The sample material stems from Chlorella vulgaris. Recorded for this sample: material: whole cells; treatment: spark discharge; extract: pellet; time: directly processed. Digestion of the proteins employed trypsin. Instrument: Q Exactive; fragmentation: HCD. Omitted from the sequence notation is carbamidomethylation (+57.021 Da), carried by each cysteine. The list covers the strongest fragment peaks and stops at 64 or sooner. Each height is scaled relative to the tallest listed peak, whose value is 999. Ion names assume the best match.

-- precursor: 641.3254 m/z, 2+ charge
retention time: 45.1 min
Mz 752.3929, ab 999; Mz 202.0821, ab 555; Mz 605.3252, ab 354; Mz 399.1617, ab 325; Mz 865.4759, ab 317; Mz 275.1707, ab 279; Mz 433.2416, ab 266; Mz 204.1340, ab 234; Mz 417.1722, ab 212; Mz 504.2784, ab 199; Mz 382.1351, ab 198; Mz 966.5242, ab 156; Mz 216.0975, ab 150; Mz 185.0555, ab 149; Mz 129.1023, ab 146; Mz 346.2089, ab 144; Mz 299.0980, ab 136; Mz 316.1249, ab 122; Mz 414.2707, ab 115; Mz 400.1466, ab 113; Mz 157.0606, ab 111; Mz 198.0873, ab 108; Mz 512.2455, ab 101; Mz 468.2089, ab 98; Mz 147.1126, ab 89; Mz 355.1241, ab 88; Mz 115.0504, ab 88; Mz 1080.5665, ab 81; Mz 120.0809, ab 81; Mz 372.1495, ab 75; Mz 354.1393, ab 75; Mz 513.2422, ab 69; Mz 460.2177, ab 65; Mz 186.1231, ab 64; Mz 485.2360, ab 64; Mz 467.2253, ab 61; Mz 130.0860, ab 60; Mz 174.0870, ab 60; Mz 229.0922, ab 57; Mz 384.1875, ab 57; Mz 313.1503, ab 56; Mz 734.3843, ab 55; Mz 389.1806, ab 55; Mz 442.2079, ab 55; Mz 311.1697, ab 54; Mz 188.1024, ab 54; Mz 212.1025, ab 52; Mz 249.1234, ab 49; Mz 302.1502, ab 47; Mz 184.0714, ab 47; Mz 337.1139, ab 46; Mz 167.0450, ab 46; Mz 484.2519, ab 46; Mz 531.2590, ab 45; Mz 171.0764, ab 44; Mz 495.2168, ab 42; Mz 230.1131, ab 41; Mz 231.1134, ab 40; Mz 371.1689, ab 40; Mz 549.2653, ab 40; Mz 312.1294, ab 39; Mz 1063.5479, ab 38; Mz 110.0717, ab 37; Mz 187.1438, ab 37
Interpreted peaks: 120.0809: F immonium | 129.1023: y1-H2O | 130.0860: y1-NH3 | 147.1126: y1 | 174.0870: a2 | 184.0714: b2-H2O | 185.0555: b2-NH3 | 186.1231: y2-H2O | 188.1024: internal-NT-CO | 198.0873: internal-NT-H2O | 202.0821: b2 | 204.1340: y2 | 212.1025: internal-ASA-H2O | 216.0975: internal-NT | 229.0922: internal-NN | 230.1131: internal-ASA | 231.1134: internal-FT-H2O | 249.1234: internal-FT | 275.1707: y3 | 299.0980: b3-NH3 | 316.1249: b3 | 346.2089: y4 | 389.1806: a4 | 399.1617: b4-H2O | 400.1466: b4-NH3 | 417.1722: b4 | 433.2416: y5 | 504.2784: y6 | 512.2455: b5-H2O | 605.3252: y7 | 734.3843: y8-H2O | 752.3929: y8 | 865.4759: y9 | 966.5242: y10 | 1063.5479: y11-NH3 | 1080.5665: y11
Best hit: SNNTIFTASAAGK
Reliability: very strong, 99%
Modifications: none
Chemical formula: C54H88N16O20
Monoisotopic mass: 1280.6361 Da
Precursor error: +0.1 ppm
Share of listed intensity explained: 77%
Backbone bonds with an ion: 11 of 12
Measured neutral mass: 1280.636 Da
Residues the ladder does not order: S1-N2